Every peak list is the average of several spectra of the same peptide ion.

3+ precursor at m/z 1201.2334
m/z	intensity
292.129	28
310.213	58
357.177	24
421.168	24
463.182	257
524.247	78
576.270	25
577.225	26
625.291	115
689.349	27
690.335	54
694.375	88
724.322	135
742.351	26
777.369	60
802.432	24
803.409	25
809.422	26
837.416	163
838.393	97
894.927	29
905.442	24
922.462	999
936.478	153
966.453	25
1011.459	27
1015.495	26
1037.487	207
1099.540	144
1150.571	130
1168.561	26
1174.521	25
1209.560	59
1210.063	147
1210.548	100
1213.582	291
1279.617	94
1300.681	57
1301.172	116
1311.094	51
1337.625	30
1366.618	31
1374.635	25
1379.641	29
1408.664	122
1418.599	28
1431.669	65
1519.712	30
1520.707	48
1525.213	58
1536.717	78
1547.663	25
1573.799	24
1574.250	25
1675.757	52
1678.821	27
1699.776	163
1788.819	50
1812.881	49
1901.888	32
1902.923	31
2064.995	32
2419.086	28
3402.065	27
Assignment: [+58.0055]-ISDVHDIVYNPSYDLLYQEELDPSLTGYER - 0.90
Mods: carboxymethylation on the N-terminus
Chemical formula: C161H237N37O57
Calculated mass: 3600.6784 Da
Backbone bonds with an ion: 11 of 29
Source protein: Phosphoenolpyruvate carboxykinase (ATP) (pckA, P22259)
Location: 17-46
Fragment annotation:
292.129	28	int. YQ
310.213	58	?
357.177	24	?
421.168	24	int. YQE
463.182	257	int. PSYD
524.247	78	y4
576.270	25	int. PSYDL
577.225	26	?
625.291	115	y5
689.349	27	int. PSYDLL
690.335	54	?
694.375	88	?
724.322	135	?
742.351	26	?
777.369	60	?
802.432	24	?
803.409	25	?
809.422	26	?
837.416	163	?
838.393	97	b7
894.927	29	?
905.442	24	y8-NH3
922.462	999	y8
936.478	153	?
966.453	25	?
1011.459	27	?
1015.495	26	?
1037.487	207	y9
1099.540	144	?
1150.571	130	y10
1168.561	26	?
1174.521	25	?
1209.560	59	?
1210.063	147	?
1210.548	100	?
1213.582	291	?
1279.617	94	y11
1300.681	57	?
1301.172	116	?
1311.094	51	?
1337.625	30	?
1366.618	31	?
1374.635	25	?
1379.641	29	?
1408.664	122	y12
1418.599	28	?
1431.669	65	?
1519.712	30	?
1520.707	48	?
1525.213	58	?
1536.717	78	y13
1547.663	25	?
1573.799	24	?
1574.250	25	?
1675.757	52	?
1678.821	27	?
1699.776	163	y14
1788.819	50	?
1812.881	49	y15
1901.888	32	?
1902.923	31	b16
2064.995	32	?
2419.086	28	?
3402.065	27	?

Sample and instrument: Species: Escherichia coli. The technique used to fragment the peptides was HCD.